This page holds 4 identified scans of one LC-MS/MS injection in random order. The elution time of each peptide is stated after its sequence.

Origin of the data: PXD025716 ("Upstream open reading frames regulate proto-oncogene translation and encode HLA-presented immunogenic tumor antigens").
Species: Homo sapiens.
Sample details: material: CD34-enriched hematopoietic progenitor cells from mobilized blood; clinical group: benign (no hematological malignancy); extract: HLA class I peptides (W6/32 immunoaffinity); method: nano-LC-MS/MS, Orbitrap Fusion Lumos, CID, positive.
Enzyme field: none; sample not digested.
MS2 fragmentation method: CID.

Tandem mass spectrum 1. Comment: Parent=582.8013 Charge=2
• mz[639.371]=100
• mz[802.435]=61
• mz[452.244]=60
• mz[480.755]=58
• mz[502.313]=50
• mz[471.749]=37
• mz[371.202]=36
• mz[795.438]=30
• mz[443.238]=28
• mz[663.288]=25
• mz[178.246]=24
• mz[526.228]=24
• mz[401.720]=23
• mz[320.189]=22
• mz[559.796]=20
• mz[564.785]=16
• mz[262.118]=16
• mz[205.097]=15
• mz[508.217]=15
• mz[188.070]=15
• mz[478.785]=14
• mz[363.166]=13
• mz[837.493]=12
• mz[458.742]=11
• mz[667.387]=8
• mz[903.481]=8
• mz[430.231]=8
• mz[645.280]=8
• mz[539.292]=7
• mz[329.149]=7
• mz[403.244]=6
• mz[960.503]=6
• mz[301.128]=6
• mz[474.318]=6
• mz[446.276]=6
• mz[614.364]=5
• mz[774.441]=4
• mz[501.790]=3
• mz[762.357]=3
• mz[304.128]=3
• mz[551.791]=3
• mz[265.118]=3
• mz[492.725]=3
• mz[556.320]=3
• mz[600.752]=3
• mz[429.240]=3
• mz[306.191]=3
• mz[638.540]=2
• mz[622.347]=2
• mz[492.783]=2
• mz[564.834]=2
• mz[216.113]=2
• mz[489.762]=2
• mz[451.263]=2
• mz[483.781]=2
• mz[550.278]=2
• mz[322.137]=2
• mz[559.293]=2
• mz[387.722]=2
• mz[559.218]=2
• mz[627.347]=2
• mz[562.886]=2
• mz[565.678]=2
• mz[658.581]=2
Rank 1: RVFVHYTGW (prob. 0.99)
Fragment assignments:
205.097: y1
262.118: y2
265.118: internal YT
301.128: internal HY
304.128: internal YTG-H2O
320.189: b5^2
322.137: internal YTG
363.166: y3
401.720: b6^2
403.244: b3
443.238: b7-H2O^2
452.244: b7^2
471.749: b8-H2O^2
474.318: a4
480.755: b8^2
502.313: b4
508.217: y4-H2O
526.228: y4
622.347: b5-NH3
639.371: b5
645.280: y5-H2O
663.288: y5
762.357: y6
774.441: a6
802.435: b6
903.481: b7
960.503: b8
Retention time: 50.0 min

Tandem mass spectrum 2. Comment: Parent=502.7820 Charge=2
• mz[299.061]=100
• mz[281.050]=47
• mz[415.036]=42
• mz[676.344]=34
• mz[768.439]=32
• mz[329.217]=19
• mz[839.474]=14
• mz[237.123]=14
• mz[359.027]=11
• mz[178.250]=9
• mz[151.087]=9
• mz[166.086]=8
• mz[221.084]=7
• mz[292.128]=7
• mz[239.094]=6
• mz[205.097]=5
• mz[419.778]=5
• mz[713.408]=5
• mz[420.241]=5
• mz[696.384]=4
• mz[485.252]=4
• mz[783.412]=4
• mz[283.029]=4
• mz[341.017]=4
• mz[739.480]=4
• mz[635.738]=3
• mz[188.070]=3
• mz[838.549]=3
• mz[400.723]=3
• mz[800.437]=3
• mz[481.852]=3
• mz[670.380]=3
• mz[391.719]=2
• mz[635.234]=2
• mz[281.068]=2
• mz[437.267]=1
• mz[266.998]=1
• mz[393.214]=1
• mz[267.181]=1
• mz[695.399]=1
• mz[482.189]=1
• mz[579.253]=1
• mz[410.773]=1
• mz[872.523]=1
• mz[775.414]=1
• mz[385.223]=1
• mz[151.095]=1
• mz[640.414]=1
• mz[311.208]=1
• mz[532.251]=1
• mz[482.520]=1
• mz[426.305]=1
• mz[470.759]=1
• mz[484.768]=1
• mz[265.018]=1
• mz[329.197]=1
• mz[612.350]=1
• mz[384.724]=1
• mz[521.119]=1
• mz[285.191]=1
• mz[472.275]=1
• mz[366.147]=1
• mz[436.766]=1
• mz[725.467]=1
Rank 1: KTVPWGVAF (prob. 0.99)
Fragment assignments:
166.086: y1
237.123: y2
311.208: b3-H2O
329.217: b3
384.724: b7^2
393.214: y4
420.241: b8^2
612.350: b5
676.344: y6
768.439: b7
775.414: y7
839.474: b8
Retention time: 69.4 min

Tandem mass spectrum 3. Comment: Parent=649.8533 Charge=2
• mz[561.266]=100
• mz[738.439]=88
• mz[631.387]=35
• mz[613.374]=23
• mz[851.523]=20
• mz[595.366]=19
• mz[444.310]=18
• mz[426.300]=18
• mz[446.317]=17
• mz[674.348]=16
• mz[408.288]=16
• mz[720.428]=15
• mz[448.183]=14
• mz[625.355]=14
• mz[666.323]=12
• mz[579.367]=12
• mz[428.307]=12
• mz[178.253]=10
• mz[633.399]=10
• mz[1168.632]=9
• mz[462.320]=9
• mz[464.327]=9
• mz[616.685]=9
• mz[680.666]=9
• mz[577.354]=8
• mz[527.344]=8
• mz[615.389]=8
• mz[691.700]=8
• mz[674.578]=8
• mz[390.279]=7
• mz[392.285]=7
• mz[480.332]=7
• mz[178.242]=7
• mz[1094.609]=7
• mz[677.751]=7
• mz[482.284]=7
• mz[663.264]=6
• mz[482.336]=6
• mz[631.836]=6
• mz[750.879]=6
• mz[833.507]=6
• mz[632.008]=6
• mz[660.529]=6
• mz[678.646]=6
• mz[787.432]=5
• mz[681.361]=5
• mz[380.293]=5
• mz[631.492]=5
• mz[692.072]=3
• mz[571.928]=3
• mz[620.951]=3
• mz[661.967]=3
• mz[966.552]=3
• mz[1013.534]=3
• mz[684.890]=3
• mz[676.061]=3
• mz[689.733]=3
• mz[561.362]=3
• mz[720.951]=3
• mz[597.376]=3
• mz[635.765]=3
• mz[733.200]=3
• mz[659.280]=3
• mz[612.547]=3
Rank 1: LTAPELILDQW (prob. 0.99)
Fragment assignments:
448.183: y3
561.266: y4
625.355: b6
674.348: y5
720.428: b7-H2O
738.439: b7
787.432: y6
833.507: b8-H2O
851.523: b8
966.552: b9
1013.534: y8
1094.609: b10
Retention time: 105.4 min

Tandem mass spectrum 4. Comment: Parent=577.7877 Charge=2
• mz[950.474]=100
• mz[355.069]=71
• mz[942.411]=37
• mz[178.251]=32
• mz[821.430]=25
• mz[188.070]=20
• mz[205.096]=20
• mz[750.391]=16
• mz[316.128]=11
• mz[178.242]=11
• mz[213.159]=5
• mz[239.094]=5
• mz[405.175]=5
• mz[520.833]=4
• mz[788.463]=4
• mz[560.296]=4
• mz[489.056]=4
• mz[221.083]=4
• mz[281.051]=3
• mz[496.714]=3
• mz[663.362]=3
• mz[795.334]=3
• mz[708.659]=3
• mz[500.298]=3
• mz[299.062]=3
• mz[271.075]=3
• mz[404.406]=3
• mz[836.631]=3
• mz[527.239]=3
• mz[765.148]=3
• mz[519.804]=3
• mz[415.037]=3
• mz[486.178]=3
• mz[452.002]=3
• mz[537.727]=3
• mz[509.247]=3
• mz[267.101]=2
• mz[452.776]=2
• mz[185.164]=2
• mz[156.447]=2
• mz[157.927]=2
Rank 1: IVMRYSAEW (prob. 0.99)
Fragment assignments:
185.164: a2
205.096: y1
213.159: b2
316.128: y2-H2O
405.175: y3
500.298: b4
663.362: b5
750.391: b6
821.430: b7
942.411: y7
950.474: b8
Retention time: 60.2 min